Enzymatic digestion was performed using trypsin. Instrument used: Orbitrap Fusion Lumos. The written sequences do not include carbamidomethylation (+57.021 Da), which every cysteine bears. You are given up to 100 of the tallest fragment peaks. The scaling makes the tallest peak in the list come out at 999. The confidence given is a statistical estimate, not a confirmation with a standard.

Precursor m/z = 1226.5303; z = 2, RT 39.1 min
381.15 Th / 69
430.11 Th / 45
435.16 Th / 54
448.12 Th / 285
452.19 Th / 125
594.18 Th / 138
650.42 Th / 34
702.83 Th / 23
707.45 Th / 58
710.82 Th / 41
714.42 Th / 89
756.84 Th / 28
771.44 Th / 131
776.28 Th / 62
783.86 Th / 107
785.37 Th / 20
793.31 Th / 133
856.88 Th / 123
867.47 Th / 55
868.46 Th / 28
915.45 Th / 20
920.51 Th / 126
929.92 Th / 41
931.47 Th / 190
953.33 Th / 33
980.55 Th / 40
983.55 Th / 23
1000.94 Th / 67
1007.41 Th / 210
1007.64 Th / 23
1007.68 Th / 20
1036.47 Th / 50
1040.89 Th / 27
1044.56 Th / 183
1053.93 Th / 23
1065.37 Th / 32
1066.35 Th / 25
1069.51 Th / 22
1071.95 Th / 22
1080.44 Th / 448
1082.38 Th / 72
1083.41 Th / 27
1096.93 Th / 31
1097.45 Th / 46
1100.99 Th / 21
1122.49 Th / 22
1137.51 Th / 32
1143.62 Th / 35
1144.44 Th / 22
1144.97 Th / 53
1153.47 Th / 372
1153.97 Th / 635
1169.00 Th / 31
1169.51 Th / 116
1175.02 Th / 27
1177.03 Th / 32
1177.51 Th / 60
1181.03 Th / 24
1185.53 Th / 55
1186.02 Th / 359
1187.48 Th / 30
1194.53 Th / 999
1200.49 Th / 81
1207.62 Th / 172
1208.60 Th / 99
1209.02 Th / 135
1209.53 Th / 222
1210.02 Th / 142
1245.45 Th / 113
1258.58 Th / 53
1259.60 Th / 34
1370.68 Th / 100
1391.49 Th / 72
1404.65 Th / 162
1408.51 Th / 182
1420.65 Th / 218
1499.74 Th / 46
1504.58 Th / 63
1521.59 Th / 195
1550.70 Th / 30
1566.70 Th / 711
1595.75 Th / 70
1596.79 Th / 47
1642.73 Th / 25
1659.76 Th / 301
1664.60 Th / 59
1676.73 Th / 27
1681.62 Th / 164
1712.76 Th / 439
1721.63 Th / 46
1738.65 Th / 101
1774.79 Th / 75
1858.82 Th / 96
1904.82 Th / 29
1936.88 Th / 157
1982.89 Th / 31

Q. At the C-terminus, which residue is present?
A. Lysine, K.

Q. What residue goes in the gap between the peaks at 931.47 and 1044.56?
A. That is a gap of 113.09, so it matches leucine or isoleucine (L/I) (residue mass 113.08).

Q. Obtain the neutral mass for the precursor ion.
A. Neutral mass: 2451.046 Da; formula: (m/z − 1.00728) × 2.

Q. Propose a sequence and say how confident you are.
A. NHEAPEDCEYYLCGPPM(ox)LIK
Confidence: firm
Also possible: -

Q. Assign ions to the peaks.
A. 381.15 (b3), 435.16 (b4-NH3), 452.19 (b4), 650.42 (y6-CH4SO), 707.45 (y7-CH4SO), 714.42 (y6), 771.44 (y7), 776.28 (b7-NH3), 793.31 (b7), 867.47 (y8-CH4SO), 931.47 (y8), 953.33 (b8), 980.55 (y9-CH4SO), 1000.94 (y16++), 1036.47 (y17++), 1044.56 (y9), 1082.38 (b9), 1096.93 (b18++), 1100.99 (y18++), 1137.51 (y19-CH4SO++), 1143.62 (y10-CH4SO), 1144.97 (b19-NH3++), 1153.47 (b19++), 1153.97 (b19++ 13C), 1169.51 (y19++), 1194.53 (prec-CH4SO++), 1207.62 (y10), 1245.45 (b10), 1370.68 (y11), 1391.49 (b11-NH3), 1408.51 (b11), 1499.74 (y12), 1504.58 (b12-NH3), 1521.59 (b12), 1595.75 (y13-CH4SO), 1642.73 (y13-NH3), 1659.76 (y13), 1664.60 (b13-NH3), 1681.62 (b13), 1721.63 (b14-NH3), 1738.65 (b14), 1774.79 (y14), 1936.88 (y16-CH4SO), 1982.89 (y16-H2O)

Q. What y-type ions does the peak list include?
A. y6, y7, y8, y9, y10, y11, y12, y13, y14, y16, y17, y18 and y19.